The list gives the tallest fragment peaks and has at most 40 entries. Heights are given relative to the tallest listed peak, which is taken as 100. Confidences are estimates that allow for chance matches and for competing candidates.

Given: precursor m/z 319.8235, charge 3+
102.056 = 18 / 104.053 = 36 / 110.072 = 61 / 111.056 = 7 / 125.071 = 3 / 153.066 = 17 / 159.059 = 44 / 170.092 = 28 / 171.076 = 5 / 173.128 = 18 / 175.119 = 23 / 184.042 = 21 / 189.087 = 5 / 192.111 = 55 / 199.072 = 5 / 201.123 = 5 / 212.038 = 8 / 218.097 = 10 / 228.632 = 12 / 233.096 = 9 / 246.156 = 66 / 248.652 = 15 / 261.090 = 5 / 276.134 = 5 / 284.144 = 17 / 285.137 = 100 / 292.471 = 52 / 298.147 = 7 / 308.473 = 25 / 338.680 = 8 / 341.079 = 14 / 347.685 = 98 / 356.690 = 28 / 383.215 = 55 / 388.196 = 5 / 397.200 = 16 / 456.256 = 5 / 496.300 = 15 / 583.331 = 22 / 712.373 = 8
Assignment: NMESLHAR
Certainty: 99%
Calculated mass: 956.4498 Da
Error: -1.2 ppm
From protein: Spectrin alpha chain, erythrocytic 1 (Spta1, P08032)
Location: 878-885
Taxon: Mus musculus
Peaks accounted for: {"y6-H2O++": 347.685, "y2": 246.156, "immonium H": 110.072, "y3++": 192.111, "y3": 383.215, "immonium M": 104.053, "y6++": 356.690, "y1": 175.119, "y5": 583.331, "immonium E": 102.056, "internal SL-CO": 173.128, "y4++": 248.652, "y4": 496.300, "a2": 218.097, "internal ME-CO": 233.096, "y6": 712.373, "internal SL": 201.123, "internal ME": 261.090}

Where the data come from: The analysed material came from Mus musculus. Experimental condition: material: brain. Enzymatic digestion was performed using trypsin. For these measurements the instrument was Q Exactive.